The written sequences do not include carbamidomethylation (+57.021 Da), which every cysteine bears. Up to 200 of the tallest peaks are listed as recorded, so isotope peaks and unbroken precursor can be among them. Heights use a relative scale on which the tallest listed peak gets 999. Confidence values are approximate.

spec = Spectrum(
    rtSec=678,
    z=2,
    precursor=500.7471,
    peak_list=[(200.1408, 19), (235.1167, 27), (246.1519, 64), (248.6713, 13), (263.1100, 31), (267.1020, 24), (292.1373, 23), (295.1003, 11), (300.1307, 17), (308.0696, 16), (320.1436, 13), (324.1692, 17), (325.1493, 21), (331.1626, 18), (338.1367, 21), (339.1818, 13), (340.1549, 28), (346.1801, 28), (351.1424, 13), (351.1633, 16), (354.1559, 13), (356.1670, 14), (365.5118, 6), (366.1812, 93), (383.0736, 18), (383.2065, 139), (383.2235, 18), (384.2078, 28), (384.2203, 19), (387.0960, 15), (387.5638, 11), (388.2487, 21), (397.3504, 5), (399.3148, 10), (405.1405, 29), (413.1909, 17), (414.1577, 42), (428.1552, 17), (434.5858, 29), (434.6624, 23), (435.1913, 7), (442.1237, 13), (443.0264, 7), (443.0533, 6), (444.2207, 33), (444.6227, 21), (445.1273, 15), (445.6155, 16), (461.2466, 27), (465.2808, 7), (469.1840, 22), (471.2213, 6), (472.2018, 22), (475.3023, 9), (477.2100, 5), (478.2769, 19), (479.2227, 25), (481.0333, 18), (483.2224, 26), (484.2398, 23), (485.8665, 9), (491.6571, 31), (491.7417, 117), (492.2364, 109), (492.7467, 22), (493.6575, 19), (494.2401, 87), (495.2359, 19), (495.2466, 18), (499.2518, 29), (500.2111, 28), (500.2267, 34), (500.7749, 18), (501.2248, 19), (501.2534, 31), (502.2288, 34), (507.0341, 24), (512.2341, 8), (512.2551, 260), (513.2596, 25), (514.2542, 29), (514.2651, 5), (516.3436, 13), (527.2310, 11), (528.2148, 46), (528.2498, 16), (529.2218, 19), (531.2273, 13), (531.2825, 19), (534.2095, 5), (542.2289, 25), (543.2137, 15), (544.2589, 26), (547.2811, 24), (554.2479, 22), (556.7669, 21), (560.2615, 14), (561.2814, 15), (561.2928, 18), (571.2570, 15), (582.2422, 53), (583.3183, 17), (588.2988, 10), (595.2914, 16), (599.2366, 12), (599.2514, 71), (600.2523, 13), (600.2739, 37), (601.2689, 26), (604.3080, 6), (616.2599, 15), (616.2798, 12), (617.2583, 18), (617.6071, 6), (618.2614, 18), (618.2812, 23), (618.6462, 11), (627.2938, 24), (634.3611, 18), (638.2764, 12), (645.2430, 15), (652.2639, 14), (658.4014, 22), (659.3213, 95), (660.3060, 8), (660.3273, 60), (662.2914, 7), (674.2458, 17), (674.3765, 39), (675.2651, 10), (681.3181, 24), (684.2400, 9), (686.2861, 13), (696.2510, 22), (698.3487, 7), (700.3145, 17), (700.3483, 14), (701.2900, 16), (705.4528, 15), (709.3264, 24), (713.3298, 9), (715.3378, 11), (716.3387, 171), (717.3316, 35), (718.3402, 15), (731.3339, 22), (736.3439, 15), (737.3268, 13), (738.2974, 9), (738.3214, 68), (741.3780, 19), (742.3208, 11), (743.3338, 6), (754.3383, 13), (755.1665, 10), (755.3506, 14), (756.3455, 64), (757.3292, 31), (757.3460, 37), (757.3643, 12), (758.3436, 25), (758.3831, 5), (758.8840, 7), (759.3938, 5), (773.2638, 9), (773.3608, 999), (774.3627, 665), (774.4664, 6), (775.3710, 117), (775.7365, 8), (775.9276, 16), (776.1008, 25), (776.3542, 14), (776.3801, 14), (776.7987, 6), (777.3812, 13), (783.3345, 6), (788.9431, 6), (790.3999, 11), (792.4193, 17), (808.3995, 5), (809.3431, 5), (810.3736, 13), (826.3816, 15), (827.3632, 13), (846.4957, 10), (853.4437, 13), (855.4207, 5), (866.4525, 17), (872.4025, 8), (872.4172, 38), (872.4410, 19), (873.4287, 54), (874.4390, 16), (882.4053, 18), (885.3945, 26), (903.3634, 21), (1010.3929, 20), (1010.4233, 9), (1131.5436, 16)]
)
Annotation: {"200.1408": "a2+", "246.1519": "y2+", "324.1692": "b4-H2O+", "325.1493": "b4-NH3+", "366.1812": "y3-NH3+", "383.2065": "y3+", "384.2078": "y3+ isotope", "491.7417": "precursor-H2O++", "492.2364": "precursor-NH3++", "494.2401": "y4-H2O+", "495.2359": "y4-NH3+", "495.2466": "y4-H2O+ isotope", "512.2551": "y4+", "513.2596": "y4+ isotope", "514.2651": "y4+ 2nd isotope", "600.2739": "b6-H2O+", "601.2689": "b6-NH3+", "618.2812": "b6+", "659.3213": "y5+", "660.3273": "y5+ isotope", "716.3387": "y6+", "737.3268": "b7-H2O+", "738.3214": "b7-NH3+", "755.3506": "b7+", "756.3455": "y7-NH3+", "757.3460": "y7-NH3+ isotope", "758.3436": "y7-NH3+ 2nd isotope", "773.3608": "y7+", "774.3627": "y7+ isotope", "775.3710": "y7+ 2nd isotope", "809.3431": "b8-NH3+", "826.3816": "b8+", "872.4410": "y8+"}
Assignment: QVGGFEHAR (99%)
Modifications: none; Formula: C43H65N15O13; Monoisotopic mass: 999.4886 Da; Precursor mass error: -9.0 ppm; Intensity explained: 54%; Observed mass: 999.480 Da; Peptide ends: one end was not made by the enzyme; Order not shown by the fragments: none

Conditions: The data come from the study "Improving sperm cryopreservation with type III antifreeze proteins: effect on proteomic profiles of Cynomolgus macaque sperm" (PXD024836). Recorded for this sample: organism: Macaca fascicularis; material: sperm. Protease for the digest: trypsin. Tandem mass spectra were obtained on timsTOF Pro.